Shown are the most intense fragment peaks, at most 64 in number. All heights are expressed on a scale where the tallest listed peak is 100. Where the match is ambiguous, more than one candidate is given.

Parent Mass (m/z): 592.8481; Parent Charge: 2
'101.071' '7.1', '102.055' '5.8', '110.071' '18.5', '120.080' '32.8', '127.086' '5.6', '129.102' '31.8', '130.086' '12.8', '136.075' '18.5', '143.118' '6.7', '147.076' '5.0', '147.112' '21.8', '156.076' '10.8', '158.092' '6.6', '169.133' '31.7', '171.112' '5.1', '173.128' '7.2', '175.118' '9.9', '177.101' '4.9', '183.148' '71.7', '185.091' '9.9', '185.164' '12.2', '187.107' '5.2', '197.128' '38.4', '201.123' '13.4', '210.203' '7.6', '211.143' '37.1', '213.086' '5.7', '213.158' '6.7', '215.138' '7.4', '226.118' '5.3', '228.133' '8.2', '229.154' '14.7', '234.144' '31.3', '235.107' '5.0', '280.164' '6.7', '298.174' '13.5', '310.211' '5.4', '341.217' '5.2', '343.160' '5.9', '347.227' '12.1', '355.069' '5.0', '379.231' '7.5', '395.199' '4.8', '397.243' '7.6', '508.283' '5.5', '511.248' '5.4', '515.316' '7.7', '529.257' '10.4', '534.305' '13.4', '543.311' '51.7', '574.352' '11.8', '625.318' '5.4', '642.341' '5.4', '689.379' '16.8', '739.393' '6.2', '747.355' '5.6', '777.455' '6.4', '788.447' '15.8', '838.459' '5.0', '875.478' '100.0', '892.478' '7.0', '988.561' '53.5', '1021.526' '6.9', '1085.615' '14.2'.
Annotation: y_1 = 147.112, y_2 = 234.144, y_3 = 347.227, y_5 = 574.352, y_6 = 689.379, y_7 = 788.447, y_8 = 875.478, y_9 = 988.561, y_10 = 1085.615, y_10++ = 543.311, b_2 = 197.128, b_3 = 310.211, b_4 = 397.243, b_8 = 838.459, y_1-H2O = 129.102, y_1-NH3 = 130.086, y_10-H2O++ = 534.305, b_4-H2O = 379.231, a_2 = 169.133, LS-CO internal = 173.128, PL-CO internal = 183.148, SV internal = 187.107, LS internal = 201.123, PL internal = 211.143, NL internal = 228.133, PLS-H2O internal = 280.164, PLS internal = 298.174, NLI internal = 341.217, DNL internal = 343.160
Rank 1: VPLSVDNLISK [firm]
Modified residues: none; Chemical formula: C53H93N13O17; Calculated monoisotopic mass: 1183.6812 Da; Cleavages seen: 9 of 10; Protein: Uncharacterized protein LOC116289321 (LOC116289321, A0A6P8HHI5); Measured neutral mass: 1183.682 Da

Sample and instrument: Organism(s): Actinia fragacea. Sample conditions: extract: SDT buffer protein extract, trypsin digest. Cleavage enzyme: trypsin. Fragmentation by HCD; spectra measured on Q Exactive HF.